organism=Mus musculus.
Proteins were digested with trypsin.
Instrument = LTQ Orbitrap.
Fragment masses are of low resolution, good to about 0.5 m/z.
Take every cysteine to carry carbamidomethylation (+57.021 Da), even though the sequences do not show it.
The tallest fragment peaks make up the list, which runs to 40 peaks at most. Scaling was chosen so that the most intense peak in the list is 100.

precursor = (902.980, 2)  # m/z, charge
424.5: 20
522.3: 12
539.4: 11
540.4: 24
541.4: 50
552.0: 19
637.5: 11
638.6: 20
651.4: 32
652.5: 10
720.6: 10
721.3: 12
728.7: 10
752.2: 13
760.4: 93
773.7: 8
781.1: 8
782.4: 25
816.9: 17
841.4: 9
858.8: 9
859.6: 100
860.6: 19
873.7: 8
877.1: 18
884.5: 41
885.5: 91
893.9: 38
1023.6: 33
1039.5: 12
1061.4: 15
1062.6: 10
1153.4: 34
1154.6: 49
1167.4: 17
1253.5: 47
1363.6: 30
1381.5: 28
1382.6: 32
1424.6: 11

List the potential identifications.
TAIHEVMEQQTISIAK[+6.0201], almost certain

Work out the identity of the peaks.
424.5 [y(4)+]; 638.6 [y(6)+]; 1023.6 [y(9)+]; 1154.6 [y(10)+]; 1253.5 [y(11)+]; 1382.6 [y(12)+]; 760.4 [y(13)++]; 816.9 [y(14)++]; 552.0 [b(5)+]; 651.4 [b(6)+]; 782.4 [b(7)+]; 1039.5 [b(9)+]; 1167.4 [b(10)+]; 1381.5 [b(12)+]; 1363.6 [b(12)-H2O+]; 893.9 [precursor-H2O++]; 652.5 [b(6)+ isotope]

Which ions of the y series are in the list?
y4, y6, y9, y10, y11, y12, y13 and y14.

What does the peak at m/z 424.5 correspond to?
The annotation at m/z 424.5 is y(4)+, which stands for the last 4 residues (SIAK), charge 1+.

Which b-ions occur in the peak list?
b5, b6, b7, b9, b10 and b12.

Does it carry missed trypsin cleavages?
None.